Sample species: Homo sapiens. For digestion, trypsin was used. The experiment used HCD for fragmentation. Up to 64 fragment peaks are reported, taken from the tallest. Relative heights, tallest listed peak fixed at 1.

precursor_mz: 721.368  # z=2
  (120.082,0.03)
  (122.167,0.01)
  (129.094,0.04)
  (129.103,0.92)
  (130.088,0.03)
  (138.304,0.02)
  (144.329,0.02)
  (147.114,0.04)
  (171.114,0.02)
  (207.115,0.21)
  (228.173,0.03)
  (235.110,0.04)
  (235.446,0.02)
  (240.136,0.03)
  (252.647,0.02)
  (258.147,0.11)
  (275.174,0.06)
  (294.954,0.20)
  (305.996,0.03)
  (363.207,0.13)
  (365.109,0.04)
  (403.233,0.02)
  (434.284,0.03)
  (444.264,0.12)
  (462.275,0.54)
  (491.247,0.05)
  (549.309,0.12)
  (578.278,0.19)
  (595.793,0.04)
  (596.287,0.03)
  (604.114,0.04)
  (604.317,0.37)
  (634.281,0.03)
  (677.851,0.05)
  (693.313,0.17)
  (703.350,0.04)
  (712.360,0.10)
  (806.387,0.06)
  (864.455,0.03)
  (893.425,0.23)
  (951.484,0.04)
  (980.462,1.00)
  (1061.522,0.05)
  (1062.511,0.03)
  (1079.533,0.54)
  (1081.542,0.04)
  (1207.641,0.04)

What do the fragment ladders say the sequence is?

In neutral form, the 2+ precursor at m/z 721.368 has a mass of 1440.721 Da.

The y series goes from the C-terminus, and its starting value is water plus a proton (19.018):
y1 147.114: +128.096 = K
y2 275.174: +128.060 = Q
y4 491.247: +216.073 = possibly D + T, or E + S (order not shown)
y5 578.278: +87.031 = S
y6 693.313: +115.035 = D
y7 806.387: +113.074 = L/I
y8 893.425: +87.038 = S
y9 980.462: +87.037 = S
y10 1079.533: +99.071 = V
y11 1207.641: +128.108 = K
From the final y ion to the whole peptide (MH+): 234.09 = possibly A + Y, or F + S (order not shown)

From a start of one proton (1.007), the b ions read from the N-terminal end:
b2 235.110: +234.103 = possibly A + Y, or F + S, or H + P (order not shown)
b3 363.207: +128.097 = K
b4 462.275: +99.068 = V
b5 549.309: +87.034 = S
b? 864.455: +315.146 = unidentified residues
b? 951.484: +87.029 = S

From these steps alone: [gap 234.103]KVSSLDS[gap 216.073]QK. I and L are not distinguished.

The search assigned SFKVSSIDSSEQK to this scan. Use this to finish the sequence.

234.103: SF, 234.100 by calculation
216.073: SE, 216.075 by calculation
Total: 1440.710 Da calculated, 1440.721 Da from the precursor.

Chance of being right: 99%
Peak assignments: 147.114 -> y1+ | 275.174 -> y2+ | 491.247 -> y4+ | 578.278 -> y5+ | 693.313 -> y6+ | 806.387 -> y7+ | 893.425 -> y8+ | 980.462 -> y9+ | 1079.533 -> y10+ | 1207.641 -> y11+ | 604.317 -> y11++ | 677.851 -> y12++ | 235.110 -> b2+ | 363.207 -> b3+ | 462.275 -> b4+ | 549.309 -> b5+ | 864.455 -> b8+ | 951.484 -> b9+ | 129.103 -> y1-H2O+ | 130.088 -> y1-NH3+ | 258.147 -> y2-NH3+ | 1061.522 -> y10-H2O+ | 1062.511 -> y10-NH3+ | 444.264 -> b4-H2O+ | 207.115 -> a2+ | 712.360 -> parent-H2O++ | 228.173 -> KV internal | 120.082 -> F immonium